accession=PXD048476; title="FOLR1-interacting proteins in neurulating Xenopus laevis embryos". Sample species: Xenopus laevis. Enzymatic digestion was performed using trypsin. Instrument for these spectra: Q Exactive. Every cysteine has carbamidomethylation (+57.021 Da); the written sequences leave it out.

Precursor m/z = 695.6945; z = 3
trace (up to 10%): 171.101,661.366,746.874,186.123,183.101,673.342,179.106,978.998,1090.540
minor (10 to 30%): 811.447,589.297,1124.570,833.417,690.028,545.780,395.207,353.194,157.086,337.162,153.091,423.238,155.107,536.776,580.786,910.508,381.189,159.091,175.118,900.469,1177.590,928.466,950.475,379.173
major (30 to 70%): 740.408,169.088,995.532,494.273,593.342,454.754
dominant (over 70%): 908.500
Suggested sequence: ESGIKHHPFGSIPFGYGVR
ID confidence: moderate, 65%
Next best: ESGIKHHPFGSPIFGYGVR, very low, 25%
The peaks leave doubt about the order of one residue pair.
Measured neutral mass: 2084.062 Da
Fragment matches (top candidate):
175.12: y1
395.21: b7²⁺
454.75: y8²⁺
494.27: y4
536.78: b10-H2O²⁺
545.78: b10²⁺
580.79: b11-NH3²⁺
589.30: b11²⁺
690.03: precursor-NH3³⁺
908.50: y8
995.53: y9
1090.54: b10
1177.59: b11